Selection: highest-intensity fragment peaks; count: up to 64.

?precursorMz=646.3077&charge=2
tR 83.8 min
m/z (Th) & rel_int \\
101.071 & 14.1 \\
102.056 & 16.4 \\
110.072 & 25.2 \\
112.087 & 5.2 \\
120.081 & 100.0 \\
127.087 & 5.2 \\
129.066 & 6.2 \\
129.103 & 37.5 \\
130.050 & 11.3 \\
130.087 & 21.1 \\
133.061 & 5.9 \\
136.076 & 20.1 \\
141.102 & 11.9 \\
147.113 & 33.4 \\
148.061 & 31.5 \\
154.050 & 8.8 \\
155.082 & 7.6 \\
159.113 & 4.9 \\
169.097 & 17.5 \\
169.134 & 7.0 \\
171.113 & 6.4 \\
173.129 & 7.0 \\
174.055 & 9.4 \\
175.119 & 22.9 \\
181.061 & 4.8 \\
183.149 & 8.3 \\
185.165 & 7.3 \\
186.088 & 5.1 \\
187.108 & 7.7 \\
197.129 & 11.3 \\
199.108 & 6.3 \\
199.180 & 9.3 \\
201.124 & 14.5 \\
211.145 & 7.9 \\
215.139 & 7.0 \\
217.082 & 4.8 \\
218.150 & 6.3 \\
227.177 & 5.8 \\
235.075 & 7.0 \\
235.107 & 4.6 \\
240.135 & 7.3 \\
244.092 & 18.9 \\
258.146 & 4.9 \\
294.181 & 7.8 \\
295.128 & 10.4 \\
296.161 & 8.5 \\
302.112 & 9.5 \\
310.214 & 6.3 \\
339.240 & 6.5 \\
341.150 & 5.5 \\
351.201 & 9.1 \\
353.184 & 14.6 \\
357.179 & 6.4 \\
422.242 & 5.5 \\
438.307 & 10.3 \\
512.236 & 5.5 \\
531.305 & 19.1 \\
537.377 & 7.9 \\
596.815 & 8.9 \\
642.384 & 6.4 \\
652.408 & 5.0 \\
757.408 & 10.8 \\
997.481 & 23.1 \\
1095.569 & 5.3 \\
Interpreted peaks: y1 = 148.061; y2 = 295.128; b3 = 339.240; b4 = 438.307; b5 = 537.377; b6 = 652.408; b9 = 997.481; y1-H2O = 130.050; internal PIV = 310.214; imm. E = 102.056; imm. F = 120.081
Ranked matches: {"KPIVVDDDDFE": 0.99}
Modified residues: none
Elemental formula: C57H86N12O22
Precursor mass error: +2.2 ppm
Matched intensity: 29%
Bonds covered: 6 of 10
Source protein: Mitotic chromosome and X-chromosome-associated protein mix-1 (mix-1, Q09591)
Protein positions: 1234-1244
Taxon: Caenorhabditis elegans
Neutral mass: 1290.601 Da
Residues the ladder does not order: K1-I3

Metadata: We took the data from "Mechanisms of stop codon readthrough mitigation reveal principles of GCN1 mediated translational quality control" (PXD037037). The study covers Caenorhabditis elegans and Homo sapiens. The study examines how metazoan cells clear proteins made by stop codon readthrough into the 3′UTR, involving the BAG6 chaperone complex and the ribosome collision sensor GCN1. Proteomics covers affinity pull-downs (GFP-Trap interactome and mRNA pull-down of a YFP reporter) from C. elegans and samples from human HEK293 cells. For digestion, trypsin was used. The mass spectrometer used was Q Exactive HF, with HCD as the fragmentation method.